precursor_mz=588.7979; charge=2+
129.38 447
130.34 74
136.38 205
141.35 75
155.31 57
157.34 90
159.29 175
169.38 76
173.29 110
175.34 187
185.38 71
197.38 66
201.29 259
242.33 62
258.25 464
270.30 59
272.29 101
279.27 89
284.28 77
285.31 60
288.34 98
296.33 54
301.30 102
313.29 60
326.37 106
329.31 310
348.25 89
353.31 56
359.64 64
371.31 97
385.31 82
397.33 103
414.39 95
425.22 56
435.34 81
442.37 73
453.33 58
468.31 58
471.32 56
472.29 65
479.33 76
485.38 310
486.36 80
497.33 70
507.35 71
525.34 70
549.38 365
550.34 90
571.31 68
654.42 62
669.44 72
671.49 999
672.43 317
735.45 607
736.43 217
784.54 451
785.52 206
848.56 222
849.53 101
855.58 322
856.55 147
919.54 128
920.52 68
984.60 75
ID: GAEALWNM[+15.9949]LR (0.99)
Modified residues: oxidation on M8 | Formula: C51H81N15O15S | Calculated mass: 1175.5757 Da | Precursor mass error: +4.7 ppm | Explained intensity: 41% | Cleavages seen: 8 of 9 | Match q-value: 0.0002 | Protein: Acetyl-CoA carboxylase, putative (Tb08.10K10.720, Q57YR7) | Residues: 773-782 | Species: Trypanosoma brucei
Ion assignments: 129.38 is b2+, 159.29 is imm. W, 175.34 is y1+, 258.25 is b3+, 270.30 is y2-H2O+, 288.34 is y2+, 301.30 is a4+, 329.31 is b4+, 414.39 is a5+, 435.34 is y3+, 442.37 is b5+, 549.38 is y4+, 550.34 is y4+ iso1, 735.45 is y5+, 736.43 is y5+ iso1, 848.56 is y6+, 849.53 is y6+ iso1, 919.54 is y7+, 920.52 is y7+ iso1, 984.60 is b9-H2O+

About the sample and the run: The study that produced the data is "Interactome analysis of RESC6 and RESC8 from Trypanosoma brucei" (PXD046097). Source organism: Trypanosoma brucei. Recorded for this sample: strain: procyclic form 29-13; material: mitochondrial extract; extract: streptavidin pulldown of biotinylated proteins; genotype: RESC8-TurboID, RESC14 RNAi. Cleavage enzyme: trypsin. How were the spectra acquired? On Orbitrap Fusion Lumos, using HCD. Fragment m/z values are accurate only to about 0.5.